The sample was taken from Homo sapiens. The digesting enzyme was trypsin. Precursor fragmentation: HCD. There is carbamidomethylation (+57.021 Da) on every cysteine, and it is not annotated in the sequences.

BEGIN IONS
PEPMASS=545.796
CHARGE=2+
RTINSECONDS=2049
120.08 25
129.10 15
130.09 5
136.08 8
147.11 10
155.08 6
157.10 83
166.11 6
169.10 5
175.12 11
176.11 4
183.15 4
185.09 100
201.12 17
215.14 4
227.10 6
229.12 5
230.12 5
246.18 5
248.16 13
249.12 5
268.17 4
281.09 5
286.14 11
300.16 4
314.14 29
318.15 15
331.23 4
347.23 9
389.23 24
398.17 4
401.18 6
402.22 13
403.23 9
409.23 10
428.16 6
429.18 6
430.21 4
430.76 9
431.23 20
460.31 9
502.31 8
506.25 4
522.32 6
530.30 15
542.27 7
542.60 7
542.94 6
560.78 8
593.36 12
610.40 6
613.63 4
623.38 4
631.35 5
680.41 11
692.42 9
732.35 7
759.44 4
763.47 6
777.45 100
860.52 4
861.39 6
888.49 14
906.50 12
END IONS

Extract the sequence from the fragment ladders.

Neutral precursor mass: 1089.577 Da, from m/z 545.796 at charge 2+.

y ladder from the C-terminus, baseline water + proton = 19.018:
y1 147.11: +128.09 = K
y2 248.16: +101.05 = T
y3 347.23: +99.07 = V
y4 460.31: +113.08 = L/I
y5 623.38: +163.07 = Y
y6 680.41: +57.03 = G
y7 777.45: +97.04 = P
y8 906.50: +129.05 = E
From the final y ion to the whole peptide (MH+): 184.08 = possibly P + S

b ions, from the N-terminus, starting at a proton (1.007):
b2 185.09: +184.08 = possibly P + S
b3 314.14: +129.05 = E

Result: (184.08 Da)EPGYLVTK, incomplete where a mass is shown. L = Leu or Ile.

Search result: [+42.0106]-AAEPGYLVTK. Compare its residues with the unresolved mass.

[+42.0106]-AA weighs 184.085, for the gap of 184.08.
Total: 1089.571 Da calculated, 1089.577 Da from the precursor.

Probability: 99%
What each peak is: y(1)-H2O 129.10, y(1)-NH3 130.09, immonium Y 136.08, y(1) 147.11, int(PG) 155.08, a(2) 157.10, b(2) 185.09, int(VT) 201.12, int(EP) 227.10, y(2) 248.16, a(3) 286.14, b(3) 314.14, int(PGY) 318.15, y(3) 347.23, y(7)^2+ 389.23, y(4) 460.31, int(PGYLV) 530.30, y(5) 623.38, int(PGYLVT) 631.35, y(6) 680.41, y(7)-H2O 759.44, y(7) 777.45, y(8)-H2O 888.49, y(8) 906.50